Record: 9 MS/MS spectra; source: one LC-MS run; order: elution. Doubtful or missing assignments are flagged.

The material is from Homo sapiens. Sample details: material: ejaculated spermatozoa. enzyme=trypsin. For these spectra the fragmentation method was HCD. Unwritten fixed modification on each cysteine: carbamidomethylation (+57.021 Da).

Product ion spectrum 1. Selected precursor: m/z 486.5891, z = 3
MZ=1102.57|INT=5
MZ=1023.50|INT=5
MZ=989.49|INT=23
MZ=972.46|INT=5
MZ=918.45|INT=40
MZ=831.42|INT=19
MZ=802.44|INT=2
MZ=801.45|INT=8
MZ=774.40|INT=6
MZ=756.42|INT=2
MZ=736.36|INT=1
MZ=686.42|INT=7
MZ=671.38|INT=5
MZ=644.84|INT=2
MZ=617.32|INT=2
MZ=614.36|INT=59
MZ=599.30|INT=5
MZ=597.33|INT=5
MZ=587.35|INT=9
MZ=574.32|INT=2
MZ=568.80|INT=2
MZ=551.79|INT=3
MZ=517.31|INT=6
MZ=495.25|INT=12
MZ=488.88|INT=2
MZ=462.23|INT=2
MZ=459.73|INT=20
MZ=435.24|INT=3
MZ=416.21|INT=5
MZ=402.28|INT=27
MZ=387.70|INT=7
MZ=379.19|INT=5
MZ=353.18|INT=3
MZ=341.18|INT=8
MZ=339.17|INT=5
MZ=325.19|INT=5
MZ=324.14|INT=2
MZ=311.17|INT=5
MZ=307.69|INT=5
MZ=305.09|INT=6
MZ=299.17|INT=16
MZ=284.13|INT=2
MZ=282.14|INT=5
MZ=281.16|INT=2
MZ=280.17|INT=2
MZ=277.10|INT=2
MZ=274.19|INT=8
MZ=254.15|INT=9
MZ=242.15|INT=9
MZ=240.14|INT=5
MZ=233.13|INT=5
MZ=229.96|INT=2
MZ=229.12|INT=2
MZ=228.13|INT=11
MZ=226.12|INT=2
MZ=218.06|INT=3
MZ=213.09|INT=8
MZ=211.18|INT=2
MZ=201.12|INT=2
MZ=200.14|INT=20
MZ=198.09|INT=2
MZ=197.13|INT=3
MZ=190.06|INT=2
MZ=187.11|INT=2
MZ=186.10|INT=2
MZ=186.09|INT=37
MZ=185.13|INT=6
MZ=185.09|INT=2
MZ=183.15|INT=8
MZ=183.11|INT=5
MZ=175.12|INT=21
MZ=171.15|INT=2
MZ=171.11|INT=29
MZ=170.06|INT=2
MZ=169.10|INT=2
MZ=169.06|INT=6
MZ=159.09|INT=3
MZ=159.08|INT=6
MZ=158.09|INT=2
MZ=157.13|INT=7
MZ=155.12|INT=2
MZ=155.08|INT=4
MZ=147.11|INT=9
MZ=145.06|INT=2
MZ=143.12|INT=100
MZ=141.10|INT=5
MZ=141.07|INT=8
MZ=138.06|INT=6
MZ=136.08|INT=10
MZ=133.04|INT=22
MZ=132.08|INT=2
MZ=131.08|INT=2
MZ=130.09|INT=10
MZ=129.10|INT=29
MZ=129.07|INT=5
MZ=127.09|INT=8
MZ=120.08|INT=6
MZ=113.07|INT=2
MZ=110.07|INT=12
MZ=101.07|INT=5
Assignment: GLANLASGCPDKVR, probability 0.99
Marked peaks:
143.12 a2
614.36 y5
918.45 y8
186.09 internal-AN
171.11 b2
402.28 y3
989.49 y9
133.04 Imm-C(cam)
175.12 y1
459.73 y8 2+
200.14 internal-NL-CO
831.42 y7
299.17 y5-NH3 2+
495.25 y9 2+
228.13 internal-NL
242.15 b3
213.09 internal-PD
341.18 internal-PDK
274.19 y2
141.07 internal-AS-H2O
387.70 y6 2+
157.13 internal-LA-CO
185.13 internal-LA
517.31 y4
305.09 internal-SGC
774.40 y6
159.08 internal-AS
1102.57 y10
307.69 y5 2+
597.33 y5-NH3
379.19 y6-NH3 2+
972.46 y9-NH3
339.17 b4-NH3
416.21 y7 2+
551.79 y10 2+
218.06 internal-GC
185.09 internal-PD-CO
145.06 internal-SG
158.09 y1-NH3
190.06 internal-GC-CO
131.08 internal-AS-CO

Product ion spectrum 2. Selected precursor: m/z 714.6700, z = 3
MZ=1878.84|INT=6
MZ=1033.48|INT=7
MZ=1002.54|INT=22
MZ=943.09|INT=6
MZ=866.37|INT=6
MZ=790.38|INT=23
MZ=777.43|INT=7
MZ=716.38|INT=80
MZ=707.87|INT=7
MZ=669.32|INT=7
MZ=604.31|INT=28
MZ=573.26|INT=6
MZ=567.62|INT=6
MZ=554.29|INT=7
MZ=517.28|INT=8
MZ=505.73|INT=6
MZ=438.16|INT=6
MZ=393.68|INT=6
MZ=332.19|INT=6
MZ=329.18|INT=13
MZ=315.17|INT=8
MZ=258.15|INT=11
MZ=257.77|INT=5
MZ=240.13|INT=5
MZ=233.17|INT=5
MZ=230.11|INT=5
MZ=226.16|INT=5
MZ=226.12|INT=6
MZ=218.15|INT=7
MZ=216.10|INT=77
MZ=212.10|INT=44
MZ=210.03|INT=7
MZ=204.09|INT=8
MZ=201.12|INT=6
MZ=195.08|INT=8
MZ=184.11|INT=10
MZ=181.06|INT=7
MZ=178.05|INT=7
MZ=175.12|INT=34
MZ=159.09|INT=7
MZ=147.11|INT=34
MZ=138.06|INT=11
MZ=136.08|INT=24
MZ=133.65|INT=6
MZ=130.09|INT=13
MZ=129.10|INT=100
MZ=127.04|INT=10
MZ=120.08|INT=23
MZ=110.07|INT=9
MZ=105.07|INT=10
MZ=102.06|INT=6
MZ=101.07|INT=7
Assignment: SQIQTPNPNQDQWSGQNAK via the M+1 peak, probability 0.60; alternatively SQIQTPNPN(deam)QDQWSGQNAK, probability 0.10; alternatively SQIQTPN(deam)PNQDQWSGQNAK, probability 0.10; alternatively SQIQ(deam)TPNPNQDQWSGQNAK, probability 0.05
Marked peaks for the first candidate:
129.10 y1-H2O
216.10 b2
147.11 y1
604.31 y6
790.38 y7
329.18 b3
130.09 y1-NH3
315.17 y3-NH3
517.28 y5
1033.48 y9
218.15 y2
101.07 Imm-Q
159.09 Imm-W
332.19 y3
201.12 y2-NH3

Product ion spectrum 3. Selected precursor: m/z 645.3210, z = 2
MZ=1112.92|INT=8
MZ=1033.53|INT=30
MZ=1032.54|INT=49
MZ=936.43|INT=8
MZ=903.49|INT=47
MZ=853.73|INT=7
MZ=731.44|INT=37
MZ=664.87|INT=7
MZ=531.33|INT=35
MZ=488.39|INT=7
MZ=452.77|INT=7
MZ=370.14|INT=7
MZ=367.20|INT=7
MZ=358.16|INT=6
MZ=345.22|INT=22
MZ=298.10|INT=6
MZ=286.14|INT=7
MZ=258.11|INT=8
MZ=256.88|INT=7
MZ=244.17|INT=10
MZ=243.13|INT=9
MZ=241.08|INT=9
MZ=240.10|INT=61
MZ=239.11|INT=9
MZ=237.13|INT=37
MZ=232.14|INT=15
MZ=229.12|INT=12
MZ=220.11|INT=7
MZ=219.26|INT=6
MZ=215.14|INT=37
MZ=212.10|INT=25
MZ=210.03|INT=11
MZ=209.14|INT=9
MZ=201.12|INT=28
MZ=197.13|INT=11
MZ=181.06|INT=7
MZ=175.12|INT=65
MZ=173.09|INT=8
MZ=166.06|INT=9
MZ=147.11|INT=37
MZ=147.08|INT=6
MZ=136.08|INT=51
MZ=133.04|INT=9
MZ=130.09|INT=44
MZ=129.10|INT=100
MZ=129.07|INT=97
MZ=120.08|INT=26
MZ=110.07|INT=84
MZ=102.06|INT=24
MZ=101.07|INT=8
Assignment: (ac)-SQEGDSISVIGR, probability 0.99
Marked peaks:
175.12 y1
240.10 b2-H2O
1032.54 y10
903.49 y9
731.44 y7
531.33 y5
102.06 a1
345.22 y3
232.14 y2
241.08 b2-NH3
101.07 Imm-Q
258.11 b2

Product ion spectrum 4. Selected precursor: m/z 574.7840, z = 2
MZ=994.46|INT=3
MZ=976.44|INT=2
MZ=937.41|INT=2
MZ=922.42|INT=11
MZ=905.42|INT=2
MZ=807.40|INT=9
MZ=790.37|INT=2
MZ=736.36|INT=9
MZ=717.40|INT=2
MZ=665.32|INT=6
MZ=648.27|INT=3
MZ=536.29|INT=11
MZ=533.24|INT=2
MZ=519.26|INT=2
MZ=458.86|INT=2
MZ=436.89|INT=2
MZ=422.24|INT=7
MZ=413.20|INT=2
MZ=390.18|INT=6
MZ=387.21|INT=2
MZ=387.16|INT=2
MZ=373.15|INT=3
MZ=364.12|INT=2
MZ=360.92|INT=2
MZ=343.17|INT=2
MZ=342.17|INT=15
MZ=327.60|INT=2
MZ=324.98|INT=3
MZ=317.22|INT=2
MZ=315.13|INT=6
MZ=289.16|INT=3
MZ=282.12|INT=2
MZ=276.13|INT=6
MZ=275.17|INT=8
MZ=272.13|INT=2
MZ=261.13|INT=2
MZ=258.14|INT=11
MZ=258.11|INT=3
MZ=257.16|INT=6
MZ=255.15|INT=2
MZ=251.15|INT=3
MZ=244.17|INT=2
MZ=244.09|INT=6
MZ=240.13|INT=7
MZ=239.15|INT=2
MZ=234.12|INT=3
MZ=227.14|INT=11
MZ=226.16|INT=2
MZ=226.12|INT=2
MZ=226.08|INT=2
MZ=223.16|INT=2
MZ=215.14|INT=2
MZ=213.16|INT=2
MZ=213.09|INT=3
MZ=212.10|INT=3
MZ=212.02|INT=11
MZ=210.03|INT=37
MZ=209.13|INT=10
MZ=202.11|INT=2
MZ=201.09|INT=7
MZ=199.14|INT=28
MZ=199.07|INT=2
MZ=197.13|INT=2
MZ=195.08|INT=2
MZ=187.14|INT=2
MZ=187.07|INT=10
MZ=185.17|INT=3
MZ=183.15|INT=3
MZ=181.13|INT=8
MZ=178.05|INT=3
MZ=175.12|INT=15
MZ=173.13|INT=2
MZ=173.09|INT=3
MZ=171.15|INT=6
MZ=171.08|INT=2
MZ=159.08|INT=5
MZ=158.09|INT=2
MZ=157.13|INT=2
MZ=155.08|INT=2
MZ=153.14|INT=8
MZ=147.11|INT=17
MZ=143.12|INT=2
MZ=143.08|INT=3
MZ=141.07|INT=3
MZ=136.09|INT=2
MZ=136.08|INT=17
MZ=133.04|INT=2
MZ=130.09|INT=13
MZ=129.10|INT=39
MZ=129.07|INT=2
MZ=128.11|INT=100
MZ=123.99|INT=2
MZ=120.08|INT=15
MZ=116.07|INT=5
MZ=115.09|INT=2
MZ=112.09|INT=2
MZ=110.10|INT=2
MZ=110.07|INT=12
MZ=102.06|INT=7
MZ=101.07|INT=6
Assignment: (ac)-LADAAENFQK, probability 0.99
Marked peaks:
128.11 a1
129.10 y1-H2O
199.14 a2
147.11 y1
342.17 b3
120.08 Imm-F
130.09 y1-NH3
258.14 y2-NH3
227.14 b2
922.42 y8
536.29 y4
209.13 b2-H2O
187.07 internal-AD
807.40 y7
736.36 y6
275.17 y2
102.06 Imm-E
422.24 y3
201.09 internal-AE
276.13 internal-FQ
665.32 y5
244.09 internal-EN
101.07 Imm-Q
315.13 internal-AEN
257.16 y2-H2O
390.18 internal-NFQ
159.08 internal-AD-CO
173.09 internal-AE-CO
143.08 internal-AA
258.11 internal-ADA
226.08 internal-EN-H2O
790.37 y7-NH3
976.44 y9-NH3
413.20 b4
115.09 internal-AA-CO

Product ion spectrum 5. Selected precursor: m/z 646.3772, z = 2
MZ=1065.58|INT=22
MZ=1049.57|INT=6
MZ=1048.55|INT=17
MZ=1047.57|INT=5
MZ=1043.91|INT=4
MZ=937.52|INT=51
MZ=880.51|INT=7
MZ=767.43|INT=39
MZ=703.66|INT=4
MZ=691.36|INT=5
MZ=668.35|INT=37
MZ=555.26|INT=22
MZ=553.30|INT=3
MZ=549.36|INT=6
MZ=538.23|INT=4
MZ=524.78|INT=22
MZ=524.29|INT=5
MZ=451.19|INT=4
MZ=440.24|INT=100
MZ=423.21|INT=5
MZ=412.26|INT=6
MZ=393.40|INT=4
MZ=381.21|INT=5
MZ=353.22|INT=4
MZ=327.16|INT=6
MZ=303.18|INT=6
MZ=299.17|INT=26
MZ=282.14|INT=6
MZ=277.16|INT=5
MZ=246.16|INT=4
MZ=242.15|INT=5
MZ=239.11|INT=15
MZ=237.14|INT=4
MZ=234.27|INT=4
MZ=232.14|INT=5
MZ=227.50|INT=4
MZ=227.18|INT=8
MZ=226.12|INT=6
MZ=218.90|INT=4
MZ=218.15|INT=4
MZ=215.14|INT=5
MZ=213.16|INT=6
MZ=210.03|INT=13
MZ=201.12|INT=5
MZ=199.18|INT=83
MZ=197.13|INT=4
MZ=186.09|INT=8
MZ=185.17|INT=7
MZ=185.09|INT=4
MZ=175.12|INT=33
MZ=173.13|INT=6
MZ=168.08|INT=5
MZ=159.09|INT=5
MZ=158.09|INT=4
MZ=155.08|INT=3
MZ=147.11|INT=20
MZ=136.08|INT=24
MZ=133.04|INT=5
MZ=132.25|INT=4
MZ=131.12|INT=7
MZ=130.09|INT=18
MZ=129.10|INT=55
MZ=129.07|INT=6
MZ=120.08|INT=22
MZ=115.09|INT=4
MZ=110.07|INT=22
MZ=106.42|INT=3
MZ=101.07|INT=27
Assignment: LIQGLVLDHGAR, probability 0.99
Marked peaks:
440.24 y4
199.18 a2
937.52 y9
668.35 y6
175.12 y1
101.07 Imm-Q
299.17 internal-IQG
524.78 y10-NH3 2+
555.26 y5
1065.58 y10
110.07 Imm-H
1048.55 y10-NH3
227.18 b2
186.09 internal-QG
880.51 y8
185.17 internal-LV-CO
129.07 internal-GA
303.18 y3
213.16 internal-LV
412.26 b4
242.15 internal-IQ
524.29 y10-H2O 2+
1047.57 y10-H2O
423.21 y4-NH3
246.16 y2
158.09 y1-NH3
538.23 y5-NH3

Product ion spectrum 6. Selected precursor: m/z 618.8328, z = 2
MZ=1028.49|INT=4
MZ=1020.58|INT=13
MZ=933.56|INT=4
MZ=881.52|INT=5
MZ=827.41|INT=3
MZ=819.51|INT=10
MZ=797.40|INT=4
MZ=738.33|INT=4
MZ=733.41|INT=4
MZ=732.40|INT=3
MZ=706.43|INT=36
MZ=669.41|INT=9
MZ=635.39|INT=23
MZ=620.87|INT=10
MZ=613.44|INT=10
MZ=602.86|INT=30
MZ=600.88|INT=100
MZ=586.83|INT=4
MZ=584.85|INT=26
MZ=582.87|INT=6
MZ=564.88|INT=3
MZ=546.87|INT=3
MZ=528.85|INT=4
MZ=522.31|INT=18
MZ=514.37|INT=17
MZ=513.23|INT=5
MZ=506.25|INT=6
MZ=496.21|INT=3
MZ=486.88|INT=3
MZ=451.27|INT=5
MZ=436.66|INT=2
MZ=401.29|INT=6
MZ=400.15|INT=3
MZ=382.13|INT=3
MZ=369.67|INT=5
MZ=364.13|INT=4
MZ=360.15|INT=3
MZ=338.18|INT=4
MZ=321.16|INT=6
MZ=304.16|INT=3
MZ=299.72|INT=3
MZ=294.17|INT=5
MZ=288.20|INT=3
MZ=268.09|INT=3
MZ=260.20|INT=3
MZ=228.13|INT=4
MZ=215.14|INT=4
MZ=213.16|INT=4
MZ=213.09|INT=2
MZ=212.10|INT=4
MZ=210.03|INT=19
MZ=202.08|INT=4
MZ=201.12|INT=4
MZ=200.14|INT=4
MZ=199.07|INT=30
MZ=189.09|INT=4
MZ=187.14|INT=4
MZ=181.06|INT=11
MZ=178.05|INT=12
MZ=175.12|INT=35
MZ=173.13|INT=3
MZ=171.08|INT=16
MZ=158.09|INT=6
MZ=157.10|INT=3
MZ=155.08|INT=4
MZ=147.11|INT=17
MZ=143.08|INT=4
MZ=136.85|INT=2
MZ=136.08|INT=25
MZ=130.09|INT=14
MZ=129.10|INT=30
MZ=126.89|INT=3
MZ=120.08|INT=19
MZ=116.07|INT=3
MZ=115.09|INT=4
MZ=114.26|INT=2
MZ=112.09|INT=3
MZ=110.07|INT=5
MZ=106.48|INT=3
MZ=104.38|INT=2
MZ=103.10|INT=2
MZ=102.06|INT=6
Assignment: (ac)-SSSNLALALYR, probability 0.99
Marked peaks:
706.43 y6
175.12 y1
199.07 b2-H2O
136.08 Imm-Y
635.39 y5
522.31 y4
1020.58 y9
819.51 y7
102.06 a1
321.16 y2-NH3
158.09 y1-NH3
513.23 b5-H2O
451.27 y3
338.18 y2
933.56 y8
189.09 a2
112.09 Imm-R-NH3
400.15 b4-H2O

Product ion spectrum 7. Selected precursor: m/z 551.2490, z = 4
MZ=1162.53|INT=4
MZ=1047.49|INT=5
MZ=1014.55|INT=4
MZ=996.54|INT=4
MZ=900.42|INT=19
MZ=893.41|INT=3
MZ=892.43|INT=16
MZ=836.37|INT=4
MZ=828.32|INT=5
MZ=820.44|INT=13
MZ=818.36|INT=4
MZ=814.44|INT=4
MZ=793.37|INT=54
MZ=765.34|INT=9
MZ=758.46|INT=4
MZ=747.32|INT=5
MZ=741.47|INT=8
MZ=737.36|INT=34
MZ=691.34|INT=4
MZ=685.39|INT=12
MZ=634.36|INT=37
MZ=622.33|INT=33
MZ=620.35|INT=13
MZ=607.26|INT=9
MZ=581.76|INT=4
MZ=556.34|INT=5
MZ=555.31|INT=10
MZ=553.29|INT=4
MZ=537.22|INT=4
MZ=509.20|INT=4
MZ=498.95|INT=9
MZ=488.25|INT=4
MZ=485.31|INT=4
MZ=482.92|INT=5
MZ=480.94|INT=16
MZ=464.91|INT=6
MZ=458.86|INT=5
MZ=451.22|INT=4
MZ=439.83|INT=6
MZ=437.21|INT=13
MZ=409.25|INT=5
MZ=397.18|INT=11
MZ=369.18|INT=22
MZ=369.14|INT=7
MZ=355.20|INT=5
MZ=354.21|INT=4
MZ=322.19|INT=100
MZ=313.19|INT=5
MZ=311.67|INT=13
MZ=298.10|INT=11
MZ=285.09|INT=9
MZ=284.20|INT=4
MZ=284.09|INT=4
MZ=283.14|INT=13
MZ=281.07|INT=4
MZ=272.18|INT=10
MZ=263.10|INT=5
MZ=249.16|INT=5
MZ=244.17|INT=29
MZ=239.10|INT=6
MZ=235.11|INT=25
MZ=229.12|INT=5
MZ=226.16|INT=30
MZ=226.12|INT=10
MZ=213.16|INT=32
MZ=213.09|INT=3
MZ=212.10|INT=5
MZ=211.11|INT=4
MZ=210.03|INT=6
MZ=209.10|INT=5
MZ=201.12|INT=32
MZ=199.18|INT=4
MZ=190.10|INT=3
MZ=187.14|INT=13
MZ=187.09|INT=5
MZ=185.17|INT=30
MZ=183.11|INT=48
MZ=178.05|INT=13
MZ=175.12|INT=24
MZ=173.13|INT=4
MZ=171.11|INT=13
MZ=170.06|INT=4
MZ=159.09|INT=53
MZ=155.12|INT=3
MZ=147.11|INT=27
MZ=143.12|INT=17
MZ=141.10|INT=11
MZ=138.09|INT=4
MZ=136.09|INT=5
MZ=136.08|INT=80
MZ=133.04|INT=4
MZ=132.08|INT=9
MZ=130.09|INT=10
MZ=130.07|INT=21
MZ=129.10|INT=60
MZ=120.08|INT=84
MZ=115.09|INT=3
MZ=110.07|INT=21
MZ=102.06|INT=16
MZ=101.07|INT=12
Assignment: EVVCHASAWDFYN(deam)GKDFR, probability 0.99
Marked peaks:
322.19 y2
120.08 Imm-F
136.08 Imm-Y
159.09 Imm-W
737.36 y6
622.33 y5
201.12 a2
235.11 internal-DF-CO
175.12 y1
369.18 y6 2+
110.07 Imm-H
900.42 y7
102.06 a1
437.21 y3
311.67 y5 2+
298.10 internal-CH
607.26 b5-H2O
765.34 b7-H2O
369.14 internal-CHA
263.10 internal-DF
209.10 internal-HA
1047.49 y8
229.12 b2
836.37 b8-H2O
211.11 b2-H2O
1162.53 y9
581.76 y9 2+
133.04 Imm-C(cam)

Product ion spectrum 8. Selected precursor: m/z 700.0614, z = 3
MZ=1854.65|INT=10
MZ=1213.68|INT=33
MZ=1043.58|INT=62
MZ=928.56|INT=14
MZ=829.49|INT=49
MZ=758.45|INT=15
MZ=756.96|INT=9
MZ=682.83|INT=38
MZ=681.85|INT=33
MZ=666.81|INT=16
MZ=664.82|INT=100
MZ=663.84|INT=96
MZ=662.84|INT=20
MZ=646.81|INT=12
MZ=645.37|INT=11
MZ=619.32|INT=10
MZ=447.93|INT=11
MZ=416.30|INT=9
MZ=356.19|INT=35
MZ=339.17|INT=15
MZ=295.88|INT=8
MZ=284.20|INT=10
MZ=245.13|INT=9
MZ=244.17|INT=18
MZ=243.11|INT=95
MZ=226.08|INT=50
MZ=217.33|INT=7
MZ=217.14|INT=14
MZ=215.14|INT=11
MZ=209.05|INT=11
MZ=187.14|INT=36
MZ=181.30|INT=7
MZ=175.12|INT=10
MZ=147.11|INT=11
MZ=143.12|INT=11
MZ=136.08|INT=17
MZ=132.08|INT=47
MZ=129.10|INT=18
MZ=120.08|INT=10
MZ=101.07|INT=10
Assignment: NQLILGVM(ox)GIDVALNDIKR, probability 0.99
Marked peaks:
243.11 b2
1043.58 y9
226.08 b2-NH3
829.49 y7
356.19 b3
1213.68 y11
758.45 y6
339.17 b3-NH3
928.56 y8
645.37 y5
175.12 y1
101.07 Imm-Q
284.20 internal-ILG
416.30 y3

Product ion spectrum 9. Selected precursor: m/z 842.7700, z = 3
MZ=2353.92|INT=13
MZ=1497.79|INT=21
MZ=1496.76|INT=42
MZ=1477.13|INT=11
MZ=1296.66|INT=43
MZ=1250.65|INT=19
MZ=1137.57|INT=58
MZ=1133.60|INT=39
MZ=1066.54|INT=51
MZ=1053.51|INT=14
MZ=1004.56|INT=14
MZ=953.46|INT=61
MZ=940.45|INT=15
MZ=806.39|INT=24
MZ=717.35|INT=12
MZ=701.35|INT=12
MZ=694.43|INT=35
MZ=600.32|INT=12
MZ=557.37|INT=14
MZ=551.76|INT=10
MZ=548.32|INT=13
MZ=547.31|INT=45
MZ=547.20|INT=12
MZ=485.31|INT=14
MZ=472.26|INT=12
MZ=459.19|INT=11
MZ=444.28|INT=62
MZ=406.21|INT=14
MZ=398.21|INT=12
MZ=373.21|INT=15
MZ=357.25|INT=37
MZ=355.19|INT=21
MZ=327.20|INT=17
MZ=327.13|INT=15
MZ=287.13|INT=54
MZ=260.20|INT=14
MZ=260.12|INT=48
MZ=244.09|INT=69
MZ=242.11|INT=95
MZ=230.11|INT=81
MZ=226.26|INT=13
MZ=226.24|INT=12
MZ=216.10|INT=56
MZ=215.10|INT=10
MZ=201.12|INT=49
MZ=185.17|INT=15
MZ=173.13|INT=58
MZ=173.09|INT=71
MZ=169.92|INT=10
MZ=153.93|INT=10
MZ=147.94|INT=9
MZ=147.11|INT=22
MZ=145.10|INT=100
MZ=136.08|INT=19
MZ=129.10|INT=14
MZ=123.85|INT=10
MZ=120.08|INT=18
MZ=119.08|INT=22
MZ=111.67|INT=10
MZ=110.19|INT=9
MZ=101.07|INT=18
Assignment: TASLVDQSQVSLYEYFHISPIK via the M+1 peak, probability 0.90
Marked peaks:
145.10 a2
242.11 b3-H2O
173.09 b2
244.09 internal-DQ
444.28 y4
173.13 internal-SL-CO
216.10 internal-QS
201.12 internal-SL
260.12 b3
1296.66 y10
1133.60 y9
357.25 y3
694.43 y6
147.11 y1
355.19 b4-H2O
136.08 Imm-Y
101.07 Imm-Q
120.08 Imm-F
373.21 b4
1004.56 y8
557.37 y5
260.20 y2
129.10 y1-H2O
459.19 internal-DQSQ
215.10 internal-VD